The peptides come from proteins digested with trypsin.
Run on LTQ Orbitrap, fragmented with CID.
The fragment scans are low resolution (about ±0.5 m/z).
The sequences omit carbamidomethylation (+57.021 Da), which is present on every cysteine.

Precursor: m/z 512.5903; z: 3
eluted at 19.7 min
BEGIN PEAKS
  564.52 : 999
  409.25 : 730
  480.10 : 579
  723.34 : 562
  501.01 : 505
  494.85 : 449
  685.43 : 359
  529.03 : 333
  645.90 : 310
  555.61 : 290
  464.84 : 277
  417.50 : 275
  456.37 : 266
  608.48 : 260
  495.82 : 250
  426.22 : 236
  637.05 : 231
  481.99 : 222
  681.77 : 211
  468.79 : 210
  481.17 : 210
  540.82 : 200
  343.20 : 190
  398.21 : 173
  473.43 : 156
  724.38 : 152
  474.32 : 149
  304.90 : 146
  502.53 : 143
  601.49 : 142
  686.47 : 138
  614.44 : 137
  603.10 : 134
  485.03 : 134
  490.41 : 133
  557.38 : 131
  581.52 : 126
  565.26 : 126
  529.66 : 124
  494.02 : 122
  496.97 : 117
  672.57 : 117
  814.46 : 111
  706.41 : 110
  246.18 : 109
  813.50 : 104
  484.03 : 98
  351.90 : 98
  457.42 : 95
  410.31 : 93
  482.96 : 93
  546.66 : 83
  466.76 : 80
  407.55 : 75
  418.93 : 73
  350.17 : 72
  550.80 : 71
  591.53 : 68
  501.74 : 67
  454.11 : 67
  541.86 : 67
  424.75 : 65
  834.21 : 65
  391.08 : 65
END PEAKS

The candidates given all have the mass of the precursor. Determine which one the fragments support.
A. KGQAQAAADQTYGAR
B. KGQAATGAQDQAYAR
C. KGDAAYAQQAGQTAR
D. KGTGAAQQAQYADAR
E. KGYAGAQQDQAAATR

Answer B: KGQAATGAQDQAYAR.

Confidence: almost certain, 99%
Labelled peaks:
y2	246.18
b8^2	343.20
b9^2	407.55
y3	409.25
y3 isotope	410.31
y7^2	426.22
b5	456.37
b5 isotope	457.42
b10^2	464.84
y4	480.10
y4 isotope	481.17
y9^2	490.41
b11^2	529.03
y10^2	540.82
b6	557.38
b12^2	564.52
y5	608.48
b7	614.44
b13^2	645.90
b8	685.43
b8 isotope	686.47
y6	723.34
y6 isotope	724.38
b9	813.50